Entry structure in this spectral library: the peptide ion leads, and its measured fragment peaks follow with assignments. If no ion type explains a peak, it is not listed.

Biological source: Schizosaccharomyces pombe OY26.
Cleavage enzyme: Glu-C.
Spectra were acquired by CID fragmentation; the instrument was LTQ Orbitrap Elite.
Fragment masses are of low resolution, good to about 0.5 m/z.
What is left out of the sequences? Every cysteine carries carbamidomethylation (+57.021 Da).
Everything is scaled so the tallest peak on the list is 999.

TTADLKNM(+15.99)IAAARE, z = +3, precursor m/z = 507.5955
203.0 : 66 (b2)
375.1 : 32 (y3)
517.3 : 309 (y5)
518.4 : 48 (y5 13C)
567.0 : 236 (y10^2+)
574.2 : 111 (b11^2+)
624.5 : 291 (y11^2+)
660.0 : 999 (y12^2+)
Reliability: 0.99

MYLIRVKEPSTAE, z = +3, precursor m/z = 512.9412
219.0 : 24 (y2)
267.0 : 178 (a2)
295.1 : 78 (b2)
408.2 : 25 (b3)
565.5 : 123 (y10^2+)
622.0 : 999 (y11^2+)
633.4 : 33 (y6)
651.1 : 99 (b11-18^2+)
659.8 : 94 (b11^2+)
694.4 : 92 (y12-18^2+)
695.5 : 532 (b12^2+)
703.6 : 772 (y12^2+)
776.4 : 28 (b6)
Reliability: 0.99

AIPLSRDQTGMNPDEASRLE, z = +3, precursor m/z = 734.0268
458.9 : 104 (y8^2+)
504.4 : 22 (y4)
515.8 : 21 (y9^2+)
575.2 : 27 (y5)
643.2 : 29 (b12^2+)
673.0 : 999 (y18^3+)
704.5 : 51 (y6)
705.6 : 14 (y6 13C)
819.5 : 23 (y7)
903.7 : 27 (y16^2+)
916.5 : 133 (y8)
917.4 : 49 (y8 13C)
1008.8 : 297 (y18^2+)
1030.5 : 29 (y9)
Reliability: 0.99

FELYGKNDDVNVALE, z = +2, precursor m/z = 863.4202
261.2 : 113 (y2)
332.1 : 87 (y3)
390.2 : 189 (b3)
545.5 : 107 (y5)
648.6 : 469 (b11^2+)
698.0 : 999 (b12^2+)
733.6 : 850 (b13^2+)
789.8 : 386 (y14^2+ or b14^2+)
967.5 : 168 (b8)
1082.5 : 120 (b9)
1173.6 : 217 (y11)
1181.6 : 437 (b10)
1182.5 : 242 (b10 13C)
1295.6 : 274 (b11)
1394.7 : 656 (b12)
1395.7 : 400 (b12 13C)
1449.9 : 104 (y13)
1465.8 : 441 (b13)
1466.8 : 276 (b13 13C)
Reliability: 0.99